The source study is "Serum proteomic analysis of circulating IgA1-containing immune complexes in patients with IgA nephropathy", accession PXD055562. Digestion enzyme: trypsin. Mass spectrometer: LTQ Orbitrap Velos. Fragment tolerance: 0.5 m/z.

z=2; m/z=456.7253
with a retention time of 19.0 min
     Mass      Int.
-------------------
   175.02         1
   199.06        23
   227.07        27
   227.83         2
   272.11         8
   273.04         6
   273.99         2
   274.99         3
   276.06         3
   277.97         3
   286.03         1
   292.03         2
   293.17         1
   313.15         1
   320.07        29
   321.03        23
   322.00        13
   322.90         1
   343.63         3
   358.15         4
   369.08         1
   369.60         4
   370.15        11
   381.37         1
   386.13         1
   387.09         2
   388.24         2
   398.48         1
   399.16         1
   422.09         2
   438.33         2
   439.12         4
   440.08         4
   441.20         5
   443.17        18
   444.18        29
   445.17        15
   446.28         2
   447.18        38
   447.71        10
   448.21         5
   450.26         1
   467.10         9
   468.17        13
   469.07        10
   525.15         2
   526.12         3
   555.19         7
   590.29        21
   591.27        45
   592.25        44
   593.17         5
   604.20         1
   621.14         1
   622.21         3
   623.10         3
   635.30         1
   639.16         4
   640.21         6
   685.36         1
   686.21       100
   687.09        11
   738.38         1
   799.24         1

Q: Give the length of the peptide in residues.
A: Its length is 7 residues.

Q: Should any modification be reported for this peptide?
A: Yes, it has oxidation on M6.

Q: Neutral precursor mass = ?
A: Evaluating 2 × (m/z − 1.00728) gives 911.436 Da.

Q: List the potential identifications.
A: LLCNFM(ox)R (0.99)

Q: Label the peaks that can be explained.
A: a2 = 199.06, b2 = 227.07, y5^2 = 343.63, b4 = 444.18, parent-H2O^2 = 447.71, b5 = 591.27, y5 = 686.21, y5 iso1 = 687.09